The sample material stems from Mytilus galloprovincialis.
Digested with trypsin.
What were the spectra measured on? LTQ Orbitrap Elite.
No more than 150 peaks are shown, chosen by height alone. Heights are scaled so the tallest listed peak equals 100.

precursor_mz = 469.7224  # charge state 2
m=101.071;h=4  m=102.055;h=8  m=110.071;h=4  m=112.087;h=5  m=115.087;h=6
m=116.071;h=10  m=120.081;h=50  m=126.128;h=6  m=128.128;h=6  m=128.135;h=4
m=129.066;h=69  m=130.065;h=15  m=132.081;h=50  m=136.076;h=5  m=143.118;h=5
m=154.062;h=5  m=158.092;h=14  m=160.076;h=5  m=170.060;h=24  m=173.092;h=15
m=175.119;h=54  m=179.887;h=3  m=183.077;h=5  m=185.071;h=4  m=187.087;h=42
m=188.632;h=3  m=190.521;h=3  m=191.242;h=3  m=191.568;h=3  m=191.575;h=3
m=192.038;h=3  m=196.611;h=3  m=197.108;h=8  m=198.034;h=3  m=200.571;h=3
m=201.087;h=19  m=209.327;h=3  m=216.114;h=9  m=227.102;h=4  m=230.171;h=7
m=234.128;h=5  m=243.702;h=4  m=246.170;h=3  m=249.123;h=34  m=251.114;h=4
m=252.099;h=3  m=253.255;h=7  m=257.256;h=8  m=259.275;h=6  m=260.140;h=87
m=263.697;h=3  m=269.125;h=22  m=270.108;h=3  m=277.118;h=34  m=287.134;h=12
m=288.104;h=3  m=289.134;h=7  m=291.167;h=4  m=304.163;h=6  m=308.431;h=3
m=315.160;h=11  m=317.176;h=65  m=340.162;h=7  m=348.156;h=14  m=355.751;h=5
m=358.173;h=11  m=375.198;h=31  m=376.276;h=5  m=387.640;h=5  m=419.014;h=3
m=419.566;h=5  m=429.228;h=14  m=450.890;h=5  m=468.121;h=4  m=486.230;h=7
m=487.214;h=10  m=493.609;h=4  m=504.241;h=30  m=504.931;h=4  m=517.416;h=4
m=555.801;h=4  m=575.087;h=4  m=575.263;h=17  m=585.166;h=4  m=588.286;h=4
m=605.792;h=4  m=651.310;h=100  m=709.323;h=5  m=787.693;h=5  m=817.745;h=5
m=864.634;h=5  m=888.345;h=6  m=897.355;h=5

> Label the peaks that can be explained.
* 175.12 = y1
* 304.16 = y2
* 375.20 = y3
* 504.24 = y4
* 651.31 = y5
* 158.09 = y1-NH3
* 287.13 = y2-NH3
* 358.17 = y3-NH3
* 486.23 = y4-H2O
* 487.21 = y4-NH3
* 260.14 = a2
* 348.16 = internal-FEA
* 102.06 = immonium E
* 112.09 = immonium R-NH3
* 120.08 = immonium F

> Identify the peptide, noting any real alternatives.
1) TWFEAER, probability 0.95